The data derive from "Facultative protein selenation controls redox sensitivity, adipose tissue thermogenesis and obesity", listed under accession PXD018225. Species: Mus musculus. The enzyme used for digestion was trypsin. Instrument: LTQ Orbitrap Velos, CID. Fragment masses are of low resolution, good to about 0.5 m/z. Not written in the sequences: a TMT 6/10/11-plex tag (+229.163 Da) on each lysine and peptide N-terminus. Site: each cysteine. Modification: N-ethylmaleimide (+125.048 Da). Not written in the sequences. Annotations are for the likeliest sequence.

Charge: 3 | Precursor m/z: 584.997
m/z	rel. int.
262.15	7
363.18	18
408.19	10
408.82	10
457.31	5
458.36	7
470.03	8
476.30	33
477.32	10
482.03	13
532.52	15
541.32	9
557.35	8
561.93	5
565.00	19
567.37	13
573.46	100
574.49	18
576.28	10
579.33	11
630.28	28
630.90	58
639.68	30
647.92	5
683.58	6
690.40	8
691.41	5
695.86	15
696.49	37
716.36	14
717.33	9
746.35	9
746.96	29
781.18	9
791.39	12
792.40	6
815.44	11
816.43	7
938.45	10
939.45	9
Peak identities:
262.15: y2
363.18: y3
476.30: y4
690.40: y6
791.39: y7
938.45: y8
470.03: y8++
576.28: y10++
683.58: y12++
716.36: b5
815.44: b6
408.19: b6++
482.03: b7++
532.52: b8++
639.68: b10++
695.86: b11++
746.35: b12++
458.36: y4-H2O
567.37: y10-H2O++
630.28: b10-H2O++
579.33: precursor-H2O+++
477.32: y4 13C
792.40: y7 13C
816.43: b6 13C
Match: GTDVNVFTTILTSR 0.99
Modified residues: only the fixed ones
Molecular formula: C74[13C]4H130N19[15N]O25
Calculated mass: 1751.9621 Da
Backbone bonds with an ion: 9 of 13
From protein: Annexin A1 (Anxa1, P10107)
Precursor neutral mass: 1751.969 Da
Residues whose order the peaks leave open: G1-T2, D3-V4, T9-I10, S13-R14